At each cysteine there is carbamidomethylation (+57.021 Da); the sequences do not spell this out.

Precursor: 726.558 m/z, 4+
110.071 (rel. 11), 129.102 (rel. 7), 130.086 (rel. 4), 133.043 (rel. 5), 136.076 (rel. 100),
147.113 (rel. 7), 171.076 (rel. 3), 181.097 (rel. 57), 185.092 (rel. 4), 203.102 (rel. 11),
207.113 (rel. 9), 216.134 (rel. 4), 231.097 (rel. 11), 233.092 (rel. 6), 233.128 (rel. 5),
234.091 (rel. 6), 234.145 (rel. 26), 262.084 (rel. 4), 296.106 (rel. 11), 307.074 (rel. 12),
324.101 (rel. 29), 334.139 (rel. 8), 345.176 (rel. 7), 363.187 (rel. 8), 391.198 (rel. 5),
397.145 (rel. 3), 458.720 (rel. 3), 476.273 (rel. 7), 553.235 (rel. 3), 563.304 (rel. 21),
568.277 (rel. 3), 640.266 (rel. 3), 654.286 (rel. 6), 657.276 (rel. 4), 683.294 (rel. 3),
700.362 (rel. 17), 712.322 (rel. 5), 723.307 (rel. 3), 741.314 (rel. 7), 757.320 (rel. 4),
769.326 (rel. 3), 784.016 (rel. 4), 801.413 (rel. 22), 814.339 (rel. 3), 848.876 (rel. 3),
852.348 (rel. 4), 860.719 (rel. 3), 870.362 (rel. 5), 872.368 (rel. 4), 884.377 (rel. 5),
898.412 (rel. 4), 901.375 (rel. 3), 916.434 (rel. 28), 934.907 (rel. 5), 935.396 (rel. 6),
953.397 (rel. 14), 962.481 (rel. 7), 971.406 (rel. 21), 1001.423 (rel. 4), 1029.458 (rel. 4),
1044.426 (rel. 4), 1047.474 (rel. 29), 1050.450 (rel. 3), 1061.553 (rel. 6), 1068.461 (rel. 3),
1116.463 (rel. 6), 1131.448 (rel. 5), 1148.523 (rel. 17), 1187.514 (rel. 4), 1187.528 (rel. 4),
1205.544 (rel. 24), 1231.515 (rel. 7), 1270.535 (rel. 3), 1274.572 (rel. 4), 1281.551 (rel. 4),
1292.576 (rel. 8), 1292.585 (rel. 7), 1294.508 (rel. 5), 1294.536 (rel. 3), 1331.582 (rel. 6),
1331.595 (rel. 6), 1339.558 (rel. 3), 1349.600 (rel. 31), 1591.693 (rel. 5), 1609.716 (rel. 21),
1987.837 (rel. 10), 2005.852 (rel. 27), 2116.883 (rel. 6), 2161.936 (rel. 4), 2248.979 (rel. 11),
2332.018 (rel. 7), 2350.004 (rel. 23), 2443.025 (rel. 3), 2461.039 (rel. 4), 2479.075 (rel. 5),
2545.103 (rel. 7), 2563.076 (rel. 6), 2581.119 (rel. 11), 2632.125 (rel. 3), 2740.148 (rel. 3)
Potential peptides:
1) YCTETSGVHGDSPYGSGTMDTHSLESK - 0.99
PTMs: only the fixed ones; Molecular formula: C119H179N33O48S2; Monoisotopic mass: 2902.2022 Da; Explained intensity: 67%
Peak assignments: 110.071 [immonium H] | 129.102 [y1-18] | 130.086 [y1-17] | 133.043 [immonium C(cam)] | 136.076 [immonium Y] | 147.113 [y1] | 185.092 [SP internal] | 203.102 [TE-28 internal] | 216.134 [y2-18] | 231.097 [TE internal] | 234.091 [CT-28 internal] | 234.145 [y2] | 262.084 [CT internal] | 296.106 [a2] | 324.101 [b2] | 345.176 [y3-18] | 363.187 [y3] | 397.145 [HGDS internal] | 458.720 [y8^2] | 476.273 [y4] | 563.304 [y5] | 700.362 [y6] | 784.016 [y23^3] | 801.413 [y7] | 848.876 [y16^2] | 860.719 [y25^3] | 916.434 [y8] | 934.907 [y18^2] | 1029.458 [y9-18] | 1047.474 [y9] | 1148.523 [y10] | 1187.528 [y11-18] | 1205.544 [y11] | 1231.515 [y24-17^2] | 1274.572 [y12-18] | 1281.551 [y25-18^2] | 1292.576 [y12] | 1294.508 [b12] | 1331.595 [y13-18] | 1349.600 [y13] | 1591.693 [y15-18] | 1609.716 [y15] | 1987.837 [y19-18] | 2005.852 [y19] | 2161.936 [y21] | 2248.979 [y22] | 2332.018 [y23-18] | 2350.004 [y23] | 2461.039 [y24-18] | 2479.075 [y24] | 2563.076 [y25-17] | 2740.148 [y26]

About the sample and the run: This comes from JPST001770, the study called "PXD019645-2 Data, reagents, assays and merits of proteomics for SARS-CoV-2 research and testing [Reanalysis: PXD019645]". The proteins underwent trypsin digestion. Instrument used: Orbitrap Fusion Lumos.